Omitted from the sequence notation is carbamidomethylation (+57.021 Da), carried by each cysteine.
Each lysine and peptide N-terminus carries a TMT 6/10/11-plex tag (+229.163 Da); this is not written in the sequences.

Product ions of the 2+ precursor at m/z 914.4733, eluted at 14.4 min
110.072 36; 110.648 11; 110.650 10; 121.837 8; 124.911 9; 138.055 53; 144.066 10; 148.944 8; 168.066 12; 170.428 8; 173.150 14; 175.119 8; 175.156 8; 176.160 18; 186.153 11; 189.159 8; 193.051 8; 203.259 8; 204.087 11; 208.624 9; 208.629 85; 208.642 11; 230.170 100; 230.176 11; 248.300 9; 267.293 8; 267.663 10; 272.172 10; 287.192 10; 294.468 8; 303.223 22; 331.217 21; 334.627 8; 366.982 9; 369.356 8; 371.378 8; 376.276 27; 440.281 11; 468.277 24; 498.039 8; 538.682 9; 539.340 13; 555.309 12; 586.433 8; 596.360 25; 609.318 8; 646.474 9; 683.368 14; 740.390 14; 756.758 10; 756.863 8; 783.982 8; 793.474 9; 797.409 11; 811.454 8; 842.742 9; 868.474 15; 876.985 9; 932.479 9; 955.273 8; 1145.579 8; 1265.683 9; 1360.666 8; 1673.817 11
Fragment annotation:
  376.276 y1 +K
  539.340 y2 +Y
  596.360 y3 +G
  811.454 y5 +SQ
  868.474 y6 +G
  1145.579 y9 +GGY
  1360.666 y11 +SQ
  331.217 b1 +T
  468.277 b2 +H
  555.309 b3 +S
  683.368 b4 +Q
  740.390 b5 +G
  797.409 b6 +G
  303.223 a1
  440.281 a2
  110.072 imm(H)
  230.170 cleaved tag
Likeliest peptide: THSQGGYGSQGYK
How sure: 0.99
PTMs: only the fixed ones
Molecular formula: C74[13C]8H124N20[15N]2O25
Theoretical neutral mass: 1826.9317 Da
Precursor error: +0.2 ppm
Matched intensity: 40%
Organism: Homo sapiens
Neutral mass: 1826.932 Da

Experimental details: In terms of species, the sample is from Homo sapiens. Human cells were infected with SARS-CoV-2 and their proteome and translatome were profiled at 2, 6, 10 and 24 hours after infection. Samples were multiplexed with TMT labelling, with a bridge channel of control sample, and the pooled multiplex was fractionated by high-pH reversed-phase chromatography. Experimental condition: run type: fraction series; material: cells; fraction: 3. enzyme=trypsin. The fragmentation method was HCD, and the measurements were made on Q Exactive HF.